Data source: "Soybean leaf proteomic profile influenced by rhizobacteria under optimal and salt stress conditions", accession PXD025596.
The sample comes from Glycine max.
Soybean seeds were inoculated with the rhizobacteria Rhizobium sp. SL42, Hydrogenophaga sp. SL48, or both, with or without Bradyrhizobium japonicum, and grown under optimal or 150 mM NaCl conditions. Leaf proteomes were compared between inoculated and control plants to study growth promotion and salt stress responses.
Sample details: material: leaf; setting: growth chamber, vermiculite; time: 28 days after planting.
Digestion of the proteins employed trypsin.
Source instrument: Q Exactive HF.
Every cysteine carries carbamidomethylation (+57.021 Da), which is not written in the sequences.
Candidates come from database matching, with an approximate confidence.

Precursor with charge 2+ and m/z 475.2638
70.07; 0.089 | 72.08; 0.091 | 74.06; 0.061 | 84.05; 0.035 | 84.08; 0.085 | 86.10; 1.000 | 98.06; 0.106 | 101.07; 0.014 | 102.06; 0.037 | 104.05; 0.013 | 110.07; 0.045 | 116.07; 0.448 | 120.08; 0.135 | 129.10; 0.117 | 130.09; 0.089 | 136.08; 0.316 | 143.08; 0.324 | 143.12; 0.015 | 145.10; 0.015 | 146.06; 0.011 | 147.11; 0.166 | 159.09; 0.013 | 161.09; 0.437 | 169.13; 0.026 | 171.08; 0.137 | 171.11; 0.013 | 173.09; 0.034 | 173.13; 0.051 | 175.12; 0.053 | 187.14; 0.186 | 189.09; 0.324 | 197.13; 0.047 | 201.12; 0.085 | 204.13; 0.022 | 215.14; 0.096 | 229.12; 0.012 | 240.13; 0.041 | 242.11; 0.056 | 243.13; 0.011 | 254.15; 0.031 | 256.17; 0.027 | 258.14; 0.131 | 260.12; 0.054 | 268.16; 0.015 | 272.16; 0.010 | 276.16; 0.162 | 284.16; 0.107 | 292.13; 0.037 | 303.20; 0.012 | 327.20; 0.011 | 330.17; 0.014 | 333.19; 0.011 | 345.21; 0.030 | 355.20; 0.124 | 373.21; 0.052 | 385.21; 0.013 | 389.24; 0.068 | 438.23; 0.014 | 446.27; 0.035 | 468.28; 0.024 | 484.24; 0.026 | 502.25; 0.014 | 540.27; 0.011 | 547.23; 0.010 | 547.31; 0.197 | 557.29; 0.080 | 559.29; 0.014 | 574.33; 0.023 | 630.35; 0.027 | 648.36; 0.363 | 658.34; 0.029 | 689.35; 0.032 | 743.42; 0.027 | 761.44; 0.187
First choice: STLTASIEK (very strong, 99%)
Modifications: none; Precursor mass error: +0.3 ppm; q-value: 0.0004; Observed mass: 948.513 Da; Order not fixed by the main ion series: S1-T2, A5-S6
What each peak is:
mz,ion
86.10,L/I immonium
161.09,a2
648.36,y6
189.09,b2
547.31,y5
761.44,y7
187.14,TL-CO internal
147.11,y1
276.16,y2
171.08,b2-H2O
258.14,y2-H2O
129.10,y1-H2O
284.16,b3-H2O
215.14,TL internal
130.09,y1-NH3
84.08,K-NH3 immonium
201.12,SI internal
389.24,y3
74.06,T immonium
242.11,TAS-H2O internal
260.12,TAS internal
373.21,LTAS internal
173.13,SI-CO internal
197.13,TL-H2O internal
102.06,E immonium
84.05,E-H2O immonium
173.09,TA internal
254.15,ASI-H2O internal
630.35,y6-H2O
743.42,y7-H2O
145.10,TA-CO internal
330.17,SIE internal
385.21,b4-H2O
243.13,IE internal
272.16,ASI internal